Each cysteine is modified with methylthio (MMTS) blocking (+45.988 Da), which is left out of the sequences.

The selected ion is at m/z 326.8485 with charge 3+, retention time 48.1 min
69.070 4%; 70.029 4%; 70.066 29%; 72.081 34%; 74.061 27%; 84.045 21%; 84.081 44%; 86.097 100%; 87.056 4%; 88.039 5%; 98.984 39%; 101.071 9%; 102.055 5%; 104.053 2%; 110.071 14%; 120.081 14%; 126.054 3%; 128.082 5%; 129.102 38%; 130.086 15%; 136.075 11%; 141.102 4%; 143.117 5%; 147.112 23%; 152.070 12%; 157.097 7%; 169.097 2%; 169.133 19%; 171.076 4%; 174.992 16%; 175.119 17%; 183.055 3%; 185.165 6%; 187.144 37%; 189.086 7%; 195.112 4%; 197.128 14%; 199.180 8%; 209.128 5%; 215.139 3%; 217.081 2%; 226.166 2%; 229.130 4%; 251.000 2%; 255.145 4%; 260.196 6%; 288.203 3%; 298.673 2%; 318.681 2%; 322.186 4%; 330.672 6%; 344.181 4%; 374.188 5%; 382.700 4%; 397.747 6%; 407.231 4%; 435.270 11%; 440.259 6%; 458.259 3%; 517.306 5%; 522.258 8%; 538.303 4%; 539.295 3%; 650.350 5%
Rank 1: TLNKDM[Oxidation]LK [99%]
Modifications: oxidation on M6
Elemental formula: C41H75N11O14S
Monoisotopic mass: 977.5216 Da
Precursor error: +2.1 ppm
Bonds covered: 6 of 7
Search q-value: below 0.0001
Source protein: Pleiotropic ABC efflux transporter of multiple drugs (PDR5, P33302)
Precursor neutral mass: 977.524 Da
Matched peaks: [(86.097, "imm L/I"), (84.081, "imm K-NH3"), (129.102, "y1-H2O+"), (187.144, "a2+"), (74.061, "y1++"), (147.112, "y1+"), (130.086, "y1-NH3+"), (197.128, "b2-H2O+"), (522.258, "y4+"), (260.196, "y2+"), (88.039, "imm D"), (650.350, "y5+"), (374.188, "y6-NH3++"), (87.056, "imm N"), (382.700, "y6++"), (407.231, "y3+"), (215.139, "b2+"), (458.259, "y4-CH4SO+"), (104.053, "imm M")]

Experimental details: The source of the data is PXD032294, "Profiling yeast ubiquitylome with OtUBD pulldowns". This one is from Saccharomyces cerevisiae. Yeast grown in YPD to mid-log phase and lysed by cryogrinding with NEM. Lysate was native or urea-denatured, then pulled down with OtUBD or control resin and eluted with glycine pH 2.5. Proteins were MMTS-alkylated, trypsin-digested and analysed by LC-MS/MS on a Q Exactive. Sample details: material: whole cell lysate, affinity pulldown eluate; medium: YPD; time: mid-exponential phase. Digested with trypsin. Run on Q Exactive.